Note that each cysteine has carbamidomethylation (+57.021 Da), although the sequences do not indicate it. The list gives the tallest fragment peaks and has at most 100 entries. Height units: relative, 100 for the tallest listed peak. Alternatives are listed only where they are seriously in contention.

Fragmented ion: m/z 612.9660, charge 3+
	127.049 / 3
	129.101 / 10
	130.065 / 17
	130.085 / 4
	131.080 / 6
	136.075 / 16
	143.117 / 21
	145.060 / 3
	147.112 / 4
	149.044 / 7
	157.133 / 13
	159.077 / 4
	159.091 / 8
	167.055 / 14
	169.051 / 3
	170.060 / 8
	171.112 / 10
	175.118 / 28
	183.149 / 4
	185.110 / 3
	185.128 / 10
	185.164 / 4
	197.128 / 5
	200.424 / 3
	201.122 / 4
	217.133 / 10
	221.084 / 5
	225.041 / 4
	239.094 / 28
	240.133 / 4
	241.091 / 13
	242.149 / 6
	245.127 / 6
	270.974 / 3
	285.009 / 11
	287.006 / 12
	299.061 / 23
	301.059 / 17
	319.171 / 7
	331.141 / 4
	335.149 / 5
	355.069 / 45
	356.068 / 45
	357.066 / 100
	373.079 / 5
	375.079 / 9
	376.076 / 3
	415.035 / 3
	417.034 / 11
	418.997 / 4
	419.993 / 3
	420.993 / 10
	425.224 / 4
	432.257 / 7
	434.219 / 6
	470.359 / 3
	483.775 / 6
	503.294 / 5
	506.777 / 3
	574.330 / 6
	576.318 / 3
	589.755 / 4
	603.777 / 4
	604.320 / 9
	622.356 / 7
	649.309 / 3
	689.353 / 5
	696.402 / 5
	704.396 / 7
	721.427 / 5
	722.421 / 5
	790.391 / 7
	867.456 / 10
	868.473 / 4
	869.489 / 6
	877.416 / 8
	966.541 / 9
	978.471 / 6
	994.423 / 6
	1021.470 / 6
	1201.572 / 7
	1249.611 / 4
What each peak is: 175.118 -> y1, 335.149 -> y2, 434.219 -> y3, 604.320 -> y5, 790.391 -> y7, 877.416 -> y8, 978.471 -> y9, 1249.611 -> y12, 159.077 -> b2, 131.080 -> a2, 159.091 -> imm(W)
Assignment: ASSGWVASITSGEGLVCR - probable, 90%
Modifications: only the fixed ones
From protein: TIGR00266 family protein (NITMOv2_4561, A0A0K2GJ25)
Position in protein: 181-198
Taxon: Nitrospira moscoviensis
Stretches of unproven order: A1-S2, S3-V6, A7-I9, G12-E13, G14-L15

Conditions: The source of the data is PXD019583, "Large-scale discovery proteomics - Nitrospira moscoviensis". The sample analysed here came from Nitrospira moscoviensis. Conditions of this sample: run type: fraction series; strain: M-1; genome: NZ_CP011801.1; material: cells; medium: NOB mineral salts medium with nitrite; setting: membrane bioreactor, steady state; extract: soluble protein fraction, high pH reversed-phase fractionated; fraction: high pH fraction 8. Proteins were cut into peptides with trypsin. Spectra from Q Exactive.